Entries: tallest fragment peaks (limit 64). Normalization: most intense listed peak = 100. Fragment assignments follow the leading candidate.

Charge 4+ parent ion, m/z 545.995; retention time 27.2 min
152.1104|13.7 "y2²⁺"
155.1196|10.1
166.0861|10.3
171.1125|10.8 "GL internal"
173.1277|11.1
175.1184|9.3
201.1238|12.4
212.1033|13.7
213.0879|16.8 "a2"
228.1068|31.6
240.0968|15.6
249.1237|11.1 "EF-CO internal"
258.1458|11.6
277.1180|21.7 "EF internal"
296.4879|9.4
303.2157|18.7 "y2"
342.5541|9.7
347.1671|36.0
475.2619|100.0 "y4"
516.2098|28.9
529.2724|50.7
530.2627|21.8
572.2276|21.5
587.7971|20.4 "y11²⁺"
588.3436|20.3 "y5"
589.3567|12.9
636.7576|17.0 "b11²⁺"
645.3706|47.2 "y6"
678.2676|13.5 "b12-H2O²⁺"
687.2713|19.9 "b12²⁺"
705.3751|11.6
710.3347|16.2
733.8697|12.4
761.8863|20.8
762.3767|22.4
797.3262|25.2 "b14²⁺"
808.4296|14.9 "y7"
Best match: [Gln->pyro-Glu]-QEFEVM[Oxidation]EDHAGTYGLGDRK
Estimated confidence: highly likely
Chemical formula: C93H137N25O34S; Monoisotopic mass: 2179.9480 Da; Cleavages seen: 7 of 18

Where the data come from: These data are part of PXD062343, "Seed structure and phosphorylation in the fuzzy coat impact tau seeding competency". The sample was prepared from Homo sapiens. Digestion: trypsin. Note that the data were acquired on Orbitrap Exploris 480 with HCD fragmentation.